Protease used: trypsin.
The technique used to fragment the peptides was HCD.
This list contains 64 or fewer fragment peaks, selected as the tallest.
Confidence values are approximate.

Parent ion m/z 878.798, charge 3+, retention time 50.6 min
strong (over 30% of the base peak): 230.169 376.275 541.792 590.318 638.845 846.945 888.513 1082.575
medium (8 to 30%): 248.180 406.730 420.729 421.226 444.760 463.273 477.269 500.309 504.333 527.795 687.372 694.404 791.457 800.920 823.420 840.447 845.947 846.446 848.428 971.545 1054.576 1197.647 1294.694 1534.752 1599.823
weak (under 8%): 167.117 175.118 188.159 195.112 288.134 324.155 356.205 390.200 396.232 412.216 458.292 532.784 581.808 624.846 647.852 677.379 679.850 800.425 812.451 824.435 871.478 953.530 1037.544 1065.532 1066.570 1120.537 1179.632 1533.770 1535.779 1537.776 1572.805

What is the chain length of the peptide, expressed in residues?
Length: 19 residues.

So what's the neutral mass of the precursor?
The value is 2633.372 Da, the product of (m/z − 1.00728) and 3.

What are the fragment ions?
int PP-CO = 167.117 | int PP = 195.112 | tag ion = 230.169 | int PW[Trp->Kynurenin] = 288.134 | int EPP = 324.155 | b5++ = 356.205 | y1 = 376.275 | y4++ = 396.232 | b6-NH3++ = 412.216 | b6++ = 420.729 | y5++ = 444.760 | b7++ = 477.269 | b3 = 500.309 | y2 = 504.333 | b8-H2O++ = 532.784 | b8++ = 541.792 | b9-NH3++ = 581.808 | b9++ = 590.318 | b10++ = 638.845 | y9-CH4SO++ = 647.852 | y3-NH3 = 677.379 | y9++ = 679.850 | b11++ = 687.372 | y3 = 694.404 | y4 = 791.457 | b13++ = 800.425 | b13++ iso1 = 800.920 | a6 = 812.451 | b6-NH3 = 823.420 | b6 = 840.447 | y5-NH3 = 871.478 | y5 = 888.513 | b7 = 953.530 | y6-CH4SO = 971.545 | a8 = 1054.576 | b8 = 1082.575 | b9 = 1179.632 | y8-CH4SO = 1197.647 | y9-CH4SO = 1294.694 | y11-NH3 = 1535.779 | b13 = 1599.823

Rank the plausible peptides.
#1 [TMT6plex]-GGRPNEIEPPPPEM[Oxidation]PPW[Trp->Kynurenin]QK[TMT6plex] | 0.90

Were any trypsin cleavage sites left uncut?
No missed sites.

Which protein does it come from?
Protein FAM98A (FAM98A, Q8NCA5, Homo sapiens), residues 306 to 324 (not unique: other genes encoding it, 3).